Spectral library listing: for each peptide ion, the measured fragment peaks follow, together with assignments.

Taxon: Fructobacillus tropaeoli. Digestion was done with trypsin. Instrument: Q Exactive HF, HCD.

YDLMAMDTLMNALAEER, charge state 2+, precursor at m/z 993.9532
[56.050, 8%]
[61.144, 4%]
[64.045, 5%]
[70.066, 16%]
[72.081, 14%]
[84.082, 7%]
[86.097, 100%] L/I immonium
[86.103, 8%]
[88.360, 5%]
[91.019, 6%]
[101.072, 6%]
[104.053, 19%] M immonium
[105.838, 5%]
[120.081, 9%]
[132.649, 5%]
[136.075, 25%] Y immonium
[175.119, 18%] y1
[203.085, 13%] internal MA
[217.135, 10%] internal LM-28
[226.121, 5%]
[245.131, 10%] internal LM
[249.870, 5%]
[251.104, 6%] a2
[254.151, 6%]
[279.097, 51%] b2
[282.139, 5%]
[303.724, 33%]
[303.767, 10%]
[304.161, 18%] y2
[305.114, 5%]
[350.133, 13%]
[360.159, 11%] internal DLM
[364.187, 7%] a3
[388.157, 6%]
[392.181, 59%] b3
[410.136, 6%]
[430.202, 9%]
[431.195, 16%] internal DLMA
[433.203, 10%] y3
[447.220, 7%]
[481.175, 10%]
[504.239, 19%] y4
[594.255, 8%] b5
[617.325, 9%] y5
[714.241, 8%]
[1884.696, 5%]
Certainty: near certain